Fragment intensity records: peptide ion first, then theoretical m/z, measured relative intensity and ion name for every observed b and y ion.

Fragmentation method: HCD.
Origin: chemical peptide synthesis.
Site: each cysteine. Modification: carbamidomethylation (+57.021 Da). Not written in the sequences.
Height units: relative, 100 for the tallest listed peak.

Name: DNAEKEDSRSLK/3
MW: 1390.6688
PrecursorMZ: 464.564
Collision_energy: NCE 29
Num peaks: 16
147.113 26 y1
230.077 26 b2
295.685 100 y5 2+
301.114 4 b3
353.198 4 y6 2+
417.719 13 y7 2+
481.767 18 y8 2+
546.288 22 y9 2+
558.252 3 b5
581.807 69 y10 2+
590.362 8 y5
638.828 8 y11 2+
705.389 8 y6
802.321 19 b7
834.432 9 y7
962.527 3 y8

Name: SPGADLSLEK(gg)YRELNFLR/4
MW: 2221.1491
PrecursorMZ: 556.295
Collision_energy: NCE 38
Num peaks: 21
175.119 28 y1
185.092 10 b2
242.114 5 b3
288.203 5 y2
313.151 5 b4
428.178 19 b5
435.271 8 y3
474.275 5 y7 2+
541.262 13 b6
549.314 13 y4
555.806 33 y8 2+
628.294 5 b7
662.398 7 y5
676.875 51 y9 2+
741.397 100 y10 2+
791.441 6 y6
797.939 49 y11 2+
841.455 52 y12 2+
897.997 12 y13 2+
955.510 10 y14 2+
1019.539 9 y16 2+

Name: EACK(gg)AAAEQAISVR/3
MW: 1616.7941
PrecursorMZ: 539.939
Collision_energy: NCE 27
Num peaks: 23
175.119 10 y1
201.087 18 b2
237.655 3 y4 2+
274.187 8 y2
337.203 6 y6 2+
361.118 5 b3
361.219 63 y3
408.687 3 b7 2+
473.208 5 b8 2+
474.303 73 y4
537.238 3 b9 2+
545.341 100 y5
629.349 6 y11 2+
673.399 62 y6
674.293 3 b5
709.364 15 y12 2+
745.330 11 b6
802.442 23 y7
816.367 10 b7
873.479 12 y8
944.516 6 y9
1015.553 6 y10
1144.505 4 b10